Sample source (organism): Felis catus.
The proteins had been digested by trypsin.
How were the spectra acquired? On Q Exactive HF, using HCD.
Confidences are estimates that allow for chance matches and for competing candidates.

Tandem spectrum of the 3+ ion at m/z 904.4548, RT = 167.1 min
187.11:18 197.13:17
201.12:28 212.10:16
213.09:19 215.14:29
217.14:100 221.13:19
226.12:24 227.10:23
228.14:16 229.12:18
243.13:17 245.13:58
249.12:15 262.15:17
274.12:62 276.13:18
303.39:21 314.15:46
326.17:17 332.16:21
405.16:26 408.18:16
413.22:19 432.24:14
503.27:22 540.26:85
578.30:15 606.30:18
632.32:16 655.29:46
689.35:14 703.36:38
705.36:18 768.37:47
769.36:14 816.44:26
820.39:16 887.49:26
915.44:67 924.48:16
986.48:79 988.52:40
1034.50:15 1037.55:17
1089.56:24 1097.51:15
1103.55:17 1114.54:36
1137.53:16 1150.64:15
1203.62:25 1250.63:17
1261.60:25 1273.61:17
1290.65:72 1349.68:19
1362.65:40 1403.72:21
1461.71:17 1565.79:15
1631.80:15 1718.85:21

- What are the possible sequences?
  IMSVVDPNHSGLVTFQAFIDFMSR (prob. 0.99)

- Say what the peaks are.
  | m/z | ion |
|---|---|
| 187.11 | int SV |
| 201.12 | int VT |
| 212.10 | int PN |
| 213.09 | int DP |
| 217.14 | a2 |
| 221.13 | int TF-CO |
| 229.12 | int ID |
| 245.13 | b2 |
| 249.12 | int TF |
| 262.15 | y2 |
| 276.13 | int FQ |
| 314.15 | b3-H2O |
| 332.16 | b3 |
| 413.22 | b4-H2O |
| 540.26 | y4 |
| 606.30 | int PNHSGL |
| 655.29 | y5 |
| 768.37 | y6 |
| 915.44 | y7 |
| 986.48 | y8 |
| 1097.51 | y9-NH3 |
| 1114.54 | y9 |
| 1137.53 | b11 |
| 1250.63 | b12 |
| 1261.60 | y10 |
| 1290.65 | y23-H2O++ |
| 1349.68 | b13 |
| 1362.65 | y11 |
| 1461.71 | y12 |
| 1631.80 | y14 |
| 1718.85 | y15 |